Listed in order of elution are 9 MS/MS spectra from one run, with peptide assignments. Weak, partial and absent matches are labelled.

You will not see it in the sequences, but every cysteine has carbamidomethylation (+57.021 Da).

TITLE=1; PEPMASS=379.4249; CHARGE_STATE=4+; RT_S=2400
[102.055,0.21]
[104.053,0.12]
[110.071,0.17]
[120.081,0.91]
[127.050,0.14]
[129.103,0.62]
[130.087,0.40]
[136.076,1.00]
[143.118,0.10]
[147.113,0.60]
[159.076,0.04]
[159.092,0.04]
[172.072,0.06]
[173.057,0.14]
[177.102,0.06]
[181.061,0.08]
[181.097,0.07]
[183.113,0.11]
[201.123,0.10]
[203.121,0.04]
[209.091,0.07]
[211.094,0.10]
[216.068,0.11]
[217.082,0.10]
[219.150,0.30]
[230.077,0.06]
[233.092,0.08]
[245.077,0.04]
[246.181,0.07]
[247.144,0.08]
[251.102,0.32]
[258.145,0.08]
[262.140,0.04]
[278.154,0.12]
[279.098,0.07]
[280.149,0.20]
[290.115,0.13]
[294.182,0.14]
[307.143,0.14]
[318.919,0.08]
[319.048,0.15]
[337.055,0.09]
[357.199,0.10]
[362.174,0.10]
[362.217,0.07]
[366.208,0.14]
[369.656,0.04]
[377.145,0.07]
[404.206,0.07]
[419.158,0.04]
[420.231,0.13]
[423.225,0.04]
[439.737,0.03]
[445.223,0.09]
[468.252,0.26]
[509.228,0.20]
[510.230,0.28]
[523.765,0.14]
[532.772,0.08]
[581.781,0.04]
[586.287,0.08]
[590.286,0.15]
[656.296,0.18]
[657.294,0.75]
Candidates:
1. GN[Deamidated]YDEGFGHRPHK (confident, 99%)
Modifications: deamidation on N2
Intensity explained: 46%
Backbone bonds with an ion: 7 of 12
Order taken from the database: G1-N2, G8-H12
Explained peaks:
147.113,y_1
366.208,y_6^2
439.737,y_7^2
468.252,y_8^2
532.772,y_9^2
590.286,y_10^2
173.057,b_2
129.103,y_1-H2O
130.087,y_1-NH3
523.765,y_9-H2O^2
102.055,immonium E
110.071,immonium H
120.081,immonium F
136.076,immonium Y

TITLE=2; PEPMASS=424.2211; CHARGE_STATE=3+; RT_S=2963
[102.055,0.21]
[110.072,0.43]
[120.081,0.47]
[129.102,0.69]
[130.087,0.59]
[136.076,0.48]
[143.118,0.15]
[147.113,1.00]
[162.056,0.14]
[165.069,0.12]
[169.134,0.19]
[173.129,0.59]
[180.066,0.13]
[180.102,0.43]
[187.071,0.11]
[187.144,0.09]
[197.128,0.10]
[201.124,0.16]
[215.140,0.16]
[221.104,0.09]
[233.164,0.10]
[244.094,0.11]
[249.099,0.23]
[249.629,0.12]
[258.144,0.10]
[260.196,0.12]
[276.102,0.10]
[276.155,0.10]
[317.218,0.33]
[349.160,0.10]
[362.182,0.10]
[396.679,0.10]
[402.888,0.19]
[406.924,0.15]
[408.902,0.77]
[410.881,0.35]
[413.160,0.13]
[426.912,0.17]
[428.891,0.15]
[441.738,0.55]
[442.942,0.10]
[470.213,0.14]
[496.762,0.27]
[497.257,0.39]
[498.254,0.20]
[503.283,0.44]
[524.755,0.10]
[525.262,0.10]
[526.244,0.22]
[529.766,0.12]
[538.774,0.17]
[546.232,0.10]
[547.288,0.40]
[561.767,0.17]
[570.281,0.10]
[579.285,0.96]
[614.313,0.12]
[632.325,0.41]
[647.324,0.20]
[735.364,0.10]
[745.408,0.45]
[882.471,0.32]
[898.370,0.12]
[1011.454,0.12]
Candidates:
1. IM[Oxidation]QHLEGEGLK (confident, 99%)
Modifications: oxidation on M2
Intensity explained: 55%
Backbone bonds with an ion: 8 of 10
Order taken from the database: M2-Q3, G7-E8
Explained peaks:
147.113,y_1
260.196,y_2
317.218,y_3
503.283,y_5
632.325,y_6
745.408,y_7
882.471,y_8
441.738,y_8^2
579.285,y_10^2
526.244,b_4
1011.454,b_9
129.102,y_1-H2O
130.087,y_1-NH3
614.313,y_6-H2O
496.762,y_9-H2O^2
497.257,y_9-NH3^2
547.288,y_10-CH4SO^2
570.281,y_10-H2O^2
197.128,b_2-CH4SO
402.888,prec-CH4SO^3
187.071,int. EG
244.094,int. GEG
276.102,int. M[Oxidation]Q
413.160,int. M[Oxidation]QH
102.055,immonium E
110.072,immonium H

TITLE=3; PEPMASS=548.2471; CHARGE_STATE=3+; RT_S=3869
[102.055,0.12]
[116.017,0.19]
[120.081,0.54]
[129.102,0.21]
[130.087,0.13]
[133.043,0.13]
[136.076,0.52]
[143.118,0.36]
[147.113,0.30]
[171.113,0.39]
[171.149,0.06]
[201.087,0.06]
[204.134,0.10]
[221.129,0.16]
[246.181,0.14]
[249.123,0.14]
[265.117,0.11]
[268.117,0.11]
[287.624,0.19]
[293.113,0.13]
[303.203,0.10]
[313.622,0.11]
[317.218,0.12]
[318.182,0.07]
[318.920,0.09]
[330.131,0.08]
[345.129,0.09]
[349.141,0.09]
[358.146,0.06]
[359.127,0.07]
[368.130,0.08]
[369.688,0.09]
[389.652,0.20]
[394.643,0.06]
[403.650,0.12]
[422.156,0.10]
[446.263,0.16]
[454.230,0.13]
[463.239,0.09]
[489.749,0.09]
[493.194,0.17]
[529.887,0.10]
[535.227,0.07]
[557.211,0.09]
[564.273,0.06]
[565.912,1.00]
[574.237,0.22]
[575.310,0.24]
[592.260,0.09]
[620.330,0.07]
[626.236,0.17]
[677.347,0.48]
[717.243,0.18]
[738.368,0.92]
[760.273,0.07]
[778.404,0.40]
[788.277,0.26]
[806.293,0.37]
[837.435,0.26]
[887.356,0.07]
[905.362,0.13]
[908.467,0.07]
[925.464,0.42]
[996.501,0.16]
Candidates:
1. EERCCAVYEEAVK (confident, 99%)
Modifications: only the fixed ones
Intensity explained: 43%
Backbone bonds with an ion: 8 of 12
Order taken from the database: E1-C5
Explained peaks:
147.113,y_1
246.181,y_2
317.218,y_3
446.263,y_4
575.310,y_5
738.368,y_6
369.688,y_6^2
837.435,y_7
908.467,y_8
368.130,b_5^2
806.293,b_6
403.650,b_6^2
905.362,b_7
129.102,y_1-H2O
130.087,y_1-NH3
557.211,b_4-H2O
717.243,b_5-H2O
359.127,b_5-H2O^2
788.277,b_6-H2O
394.643,b_6-H2O^2
887.356,b_7-H2O
102.055,a_1
330.131,int. EEA
422.156,int. YEE
493.194,int. YEEA
133.043,immonium C(cam)
136.076,immonium Y

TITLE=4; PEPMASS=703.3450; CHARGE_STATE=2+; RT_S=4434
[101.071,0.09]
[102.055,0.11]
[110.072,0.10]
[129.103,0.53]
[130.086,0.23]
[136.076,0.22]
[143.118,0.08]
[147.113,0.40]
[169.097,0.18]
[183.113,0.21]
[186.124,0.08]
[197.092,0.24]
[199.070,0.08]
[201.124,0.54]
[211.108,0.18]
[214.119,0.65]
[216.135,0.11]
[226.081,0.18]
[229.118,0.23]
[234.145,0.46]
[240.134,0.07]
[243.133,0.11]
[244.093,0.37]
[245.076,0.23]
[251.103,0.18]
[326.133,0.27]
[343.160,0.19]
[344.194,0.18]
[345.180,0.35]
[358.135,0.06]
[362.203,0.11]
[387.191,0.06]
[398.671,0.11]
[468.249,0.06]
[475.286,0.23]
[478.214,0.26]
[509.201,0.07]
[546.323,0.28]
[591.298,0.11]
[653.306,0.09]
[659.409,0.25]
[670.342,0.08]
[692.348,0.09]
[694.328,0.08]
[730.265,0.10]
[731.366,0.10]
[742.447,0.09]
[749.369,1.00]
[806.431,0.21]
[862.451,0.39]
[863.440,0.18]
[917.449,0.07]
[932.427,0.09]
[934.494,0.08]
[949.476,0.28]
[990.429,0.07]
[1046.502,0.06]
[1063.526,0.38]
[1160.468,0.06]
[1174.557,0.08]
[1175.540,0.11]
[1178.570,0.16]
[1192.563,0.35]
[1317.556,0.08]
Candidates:
1. VNENSLGTLDESK (confident, 99%)
Modifications: none
Intensity explained: 67%
Backbone bonds with an ion: 10 of 12
Order taken from the database: V1-N2, D10-E11
Explained peaks:
147.113,y_1
234.145,y_2
478.214,y_4
591.298,y_5
692.348,y_6
749.369,y_7
862.451,y_8
949.476,y_9
1063.526,y_10
1192.563,y_11
214.119,b_2
343.160,b_3
129.103,y_1-H2O
130.086,y_1-NH3
216.135,y_2-H2O
345.180,y_3-H2O
731.366,y_7-H2O
1046.502,y_10-NH3
1174.557,y_11-H2O
1175.540,y_11-NH3
197.092,b_2-NH3
326.133,b_3-NH3
186.124,a_2
694.328,prec-H2O^2
183.113,int. SL-H2O
201.124,int. SL
226.081,int. NE-H2O
244.093,int. NE
245.076,int. DE
358.135,int. NEN
102.055,immonium E
Likely co-fragmented peptide: EVDEQM[Oxidation]LAIQSK, charge 2, m/z 703.85; its peaks: b_2 229.118, y_3 362.203, y_4 475.286, y_5 546.323, y_6 659.409, y_10 1178.570

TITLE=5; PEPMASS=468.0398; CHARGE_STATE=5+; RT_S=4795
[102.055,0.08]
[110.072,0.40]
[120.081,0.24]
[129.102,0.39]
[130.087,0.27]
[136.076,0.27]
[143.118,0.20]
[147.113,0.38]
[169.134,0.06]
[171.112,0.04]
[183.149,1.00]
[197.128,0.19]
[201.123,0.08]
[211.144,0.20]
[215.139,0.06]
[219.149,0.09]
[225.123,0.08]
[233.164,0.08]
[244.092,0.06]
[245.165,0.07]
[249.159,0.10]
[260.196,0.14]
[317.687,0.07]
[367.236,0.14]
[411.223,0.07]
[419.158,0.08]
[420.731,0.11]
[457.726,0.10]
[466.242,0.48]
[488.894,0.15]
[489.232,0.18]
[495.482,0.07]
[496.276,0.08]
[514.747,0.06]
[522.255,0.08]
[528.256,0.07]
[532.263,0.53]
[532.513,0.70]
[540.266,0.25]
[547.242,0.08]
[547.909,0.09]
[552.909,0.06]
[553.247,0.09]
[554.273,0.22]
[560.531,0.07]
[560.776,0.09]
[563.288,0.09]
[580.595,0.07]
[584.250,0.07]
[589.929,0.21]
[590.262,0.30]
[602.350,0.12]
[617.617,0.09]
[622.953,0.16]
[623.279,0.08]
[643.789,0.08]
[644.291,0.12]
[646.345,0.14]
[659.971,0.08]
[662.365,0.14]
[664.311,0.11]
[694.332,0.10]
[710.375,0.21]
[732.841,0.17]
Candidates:
1. PIPRPDPVHN[Deamidated]NEETHDQVLK (possible, 55%)
2. PIPRPDPVHNN[Deamidated]EETHDQVLK (unlikely, 35%)
The peaks do not settle the modification site.
Explained peaks for the first candidate:
147.113,y_1
260.196,y_2
602.350,y_5
420.731,y_7^2
664.311,y_11^2
732.841,y_12^2
488.894,y_12^3
554.273,y_14^3
211.144,b_2
659.971,b_17^3
129.102,y_1-H2O
130.087,y_1-NH3
496.276,b_9-H2O^2
183.149,a_2
466.242,int. PRPD
662.365,int. PRPDPV
102.055,immonium E
110.072,immonium H
489.232,y_12^3 iso1

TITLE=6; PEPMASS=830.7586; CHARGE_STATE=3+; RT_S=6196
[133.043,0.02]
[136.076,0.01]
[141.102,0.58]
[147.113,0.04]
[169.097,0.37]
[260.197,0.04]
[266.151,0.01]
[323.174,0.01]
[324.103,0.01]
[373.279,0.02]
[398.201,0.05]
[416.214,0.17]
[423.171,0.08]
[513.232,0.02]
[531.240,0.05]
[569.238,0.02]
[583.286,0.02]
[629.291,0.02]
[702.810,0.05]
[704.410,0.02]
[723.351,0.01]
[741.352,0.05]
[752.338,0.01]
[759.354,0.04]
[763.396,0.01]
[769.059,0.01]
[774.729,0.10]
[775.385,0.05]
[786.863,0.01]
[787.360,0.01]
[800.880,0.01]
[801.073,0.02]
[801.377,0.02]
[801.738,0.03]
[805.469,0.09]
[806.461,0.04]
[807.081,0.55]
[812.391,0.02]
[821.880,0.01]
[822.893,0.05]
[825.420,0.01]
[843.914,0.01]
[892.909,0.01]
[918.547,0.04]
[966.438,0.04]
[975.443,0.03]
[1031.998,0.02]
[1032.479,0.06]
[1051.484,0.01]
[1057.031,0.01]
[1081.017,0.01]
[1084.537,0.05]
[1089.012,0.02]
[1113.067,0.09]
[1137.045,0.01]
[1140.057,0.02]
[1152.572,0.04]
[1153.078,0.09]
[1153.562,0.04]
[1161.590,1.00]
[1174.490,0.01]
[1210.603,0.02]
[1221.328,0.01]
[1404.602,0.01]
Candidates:
1. APPGGGTTRTETSETEITTTEIIK (probable, 90%)
Modifications: none
Intensity explained: 72%
Backbone bonds with an ion: 11 of 23
Order taken from the database: G5-R9, T10-E16, T19-E21
Explained peaks:
147.113,y_1
260.197,y_2
373.279,y_3
704.410,y_6
805.469,y_7
918.547,y_8
1084.537,y_20^2
1113.067,y_21^2
1161.590,y_22^2
774.729,y_22^3
807.081,y_23^3
169.097,b_2
266.151,b_3
323.174,b_4
398.201,b_9^2
786.863,b_16^2
1152.572,y_22-H2O^2
1153.078,y_22-NH3^2
141.102,a_2
787.360,b_16^2 iso1

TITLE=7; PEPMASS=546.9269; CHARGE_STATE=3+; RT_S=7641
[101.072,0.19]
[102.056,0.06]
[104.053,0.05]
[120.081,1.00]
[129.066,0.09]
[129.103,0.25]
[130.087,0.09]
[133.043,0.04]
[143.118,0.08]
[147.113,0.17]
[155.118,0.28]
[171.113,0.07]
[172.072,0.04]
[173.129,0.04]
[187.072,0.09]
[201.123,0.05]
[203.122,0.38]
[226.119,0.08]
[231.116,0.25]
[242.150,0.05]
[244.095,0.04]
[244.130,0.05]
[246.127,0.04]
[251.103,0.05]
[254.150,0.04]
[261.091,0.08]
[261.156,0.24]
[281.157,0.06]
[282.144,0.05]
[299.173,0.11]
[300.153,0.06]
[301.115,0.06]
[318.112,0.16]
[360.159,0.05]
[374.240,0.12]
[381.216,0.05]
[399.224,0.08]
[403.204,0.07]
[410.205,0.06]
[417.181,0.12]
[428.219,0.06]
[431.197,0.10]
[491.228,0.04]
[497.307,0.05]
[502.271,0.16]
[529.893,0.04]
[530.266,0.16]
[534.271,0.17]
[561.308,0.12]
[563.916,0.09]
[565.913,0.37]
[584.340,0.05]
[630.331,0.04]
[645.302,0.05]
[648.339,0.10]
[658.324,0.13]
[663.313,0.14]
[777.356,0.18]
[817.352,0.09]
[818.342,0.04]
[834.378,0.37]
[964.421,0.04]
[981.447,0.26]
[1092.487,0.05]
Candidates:
1. VMEGLQFGNECLNK (confident, 99%)
Modifications: only the fixed ones
Intensity explained: 76%
Backbone bonds with an ion: 12 of 13
Order taken from the database: V1-M2
Explained peaks:
147.113,y_1
261.156,y_2
374.240,y_3
534.271,y_4
663.313,y_5
777.356,y_6
834.378,y_7
981.447,y_8
491.228,y_8^2
231.116,b_2
360.159,b_3
417.181,b_4
530.266,b_5
658.324,b_6
129.103,y_1-H2O
130.087,y_1-NH3
244.130,y_2-NH3
645.302,y_5-H2O
817.352,y_7-NH3
964.421,y_8-NH3
1092.487,y_9-NH3
203.122,a_2
502.271,a_5
630.331,a_6
143.118,int. GL-CO
171.113,int. GL
172.072,int. GN
187.072,int. EG
242.150,int. LQ
244.095,int. NE
261.091,int. ME
282.144,int. EGL-H2O
299.173,int. GLQ
300.153,int. EGL
301.115,int. GNE
318.112,int. MEG
431.197,int. MEGL
101.072,immonium Q
102.056,immonium E
104.053,immonium M
120.081,immonium F
133.043,immonium C(cam)

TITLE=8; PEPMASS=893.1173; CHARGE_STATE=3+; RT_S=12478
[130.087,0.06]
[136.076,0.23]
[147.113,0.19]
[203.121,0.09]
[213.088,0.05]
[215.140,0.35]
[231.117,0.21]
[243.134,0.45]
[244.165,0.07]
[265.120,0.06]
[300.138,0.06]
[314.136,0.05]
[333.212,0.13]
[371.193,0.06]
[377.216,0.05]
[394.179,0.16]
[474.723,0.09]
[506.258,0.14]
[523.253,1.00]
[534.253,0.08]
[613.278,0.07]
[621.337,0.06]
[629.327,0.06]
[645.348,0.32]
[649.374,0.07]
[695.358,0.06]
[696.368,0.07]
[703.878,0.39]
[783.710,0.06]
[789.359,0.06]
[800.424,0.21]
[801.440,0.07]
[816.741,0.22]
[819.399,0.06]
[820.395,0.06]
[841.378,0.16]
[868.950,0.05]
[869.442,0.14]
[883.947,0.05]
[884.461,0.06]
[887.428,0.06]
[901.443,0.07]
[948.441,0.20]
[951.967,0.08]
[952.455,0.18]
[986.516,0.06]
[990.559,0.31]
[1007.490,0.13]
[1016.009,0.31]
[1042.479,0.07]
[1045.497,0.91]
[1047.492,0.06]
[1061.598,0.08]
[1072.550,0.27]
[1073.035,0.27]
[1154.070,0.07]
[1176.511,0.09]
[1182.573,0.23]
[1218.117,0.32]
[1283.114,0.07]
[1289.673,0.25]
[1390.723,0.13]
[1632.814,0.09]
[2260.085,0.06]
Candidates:
1. IEAGYIQTGDRLLAMPPNETCTVK (probable, 90%)
Modifications: only the fixed ones
Intensity explained: 54%
Backbone bonds with an ion: 10 of 23
Order taken from the database: I1-E2, G9-M15, P17-V23
Explained peaks:
147.113,y_1
948.441,y_8
474.723,y_8^2
1045.497,y_9
523.253,y_9^2
901.443,y_16^2
951.967,y_17^2
1016.009,y_18^2
1072.550,y_19^2
1154.070,y_20^2
1182.573,y_21^2
1218.117,y_22^2
243.134,b_2
371.193,b_4
534.253,b_5
1632.814,b_15
130.087,y_1-NH3
1007.490,y_18-NH3^2
629.327,b_6-H2O
215.140,a_2
506.258,a_5
887.428,prec-NH3^3
300.138,int. AMP
136.076,immonium Y

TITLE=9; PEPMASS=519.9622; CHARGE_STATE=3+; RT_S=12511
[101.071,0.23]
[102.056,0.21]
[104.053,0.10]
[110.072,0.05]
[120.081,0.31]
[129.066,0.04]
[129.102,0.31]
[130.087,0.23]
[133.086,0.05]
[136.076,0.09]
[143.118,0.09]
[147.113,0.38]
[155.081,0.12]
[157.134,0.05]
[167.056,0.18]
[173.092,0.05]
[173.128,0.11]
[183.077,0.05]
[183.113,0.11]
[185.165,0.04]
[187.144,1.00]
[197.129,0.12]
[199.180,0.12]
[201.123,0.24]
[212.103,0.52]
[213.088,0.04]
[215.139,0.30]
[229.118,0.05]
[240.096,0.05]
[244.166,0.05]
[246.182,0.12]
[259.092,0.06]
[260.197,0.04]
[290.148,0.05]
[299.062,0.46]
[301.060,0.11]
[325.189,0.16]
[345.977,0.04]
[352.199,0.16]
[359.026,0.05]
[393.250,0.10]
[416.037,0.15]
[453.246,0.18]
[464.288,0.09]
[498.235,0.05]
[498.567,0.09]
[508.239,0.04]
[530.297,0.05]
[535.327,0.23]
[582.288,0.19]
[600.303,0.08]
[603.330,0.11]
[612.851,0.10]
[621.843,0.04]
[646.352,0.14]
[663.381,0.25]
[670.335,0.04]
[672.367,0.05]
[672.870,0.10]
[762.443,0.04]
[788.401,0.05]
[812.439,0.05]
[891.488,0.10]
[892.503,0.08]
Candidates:
1. TLPNIQEVQAAFVK (confident, 99%)
Modifications: none
Intensity explained: 53%
Backbone bonds with an ion: 8 of 13
Order taken from the database: T1-L2, P3-Q6, E7-V8
Explained peaks:
147.113,y_1
246.182,y_2
393.250,y_3
197.129,y_3^2
464.288,y_4
535.327,y_5
663.381,y_6
891.488,y_8
672.367,y_12^2
215.139,b_2
129.102,y_1-H2O
130.087,y_1-NH3
646.352,y_6-NH3
187.144,a_2
290.148,int. AAF
325.189,int. LPN
453.246,int. PNIQ
582.288,int. PNIQE
101.071,immonium Q
102.056,immonium E
120.081,immonium F

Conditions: Sample organism: Homo sapiens. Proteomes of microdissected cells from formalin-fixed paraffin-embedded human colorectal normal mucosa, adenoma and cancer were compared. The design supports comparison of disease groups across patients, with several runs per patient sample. Recorded for this sample: material: colorectal tissue, microdissected cells (FFPE); clinical group: adenoma. Enzyme: trypsin. MS2 fragmentation method: HCD.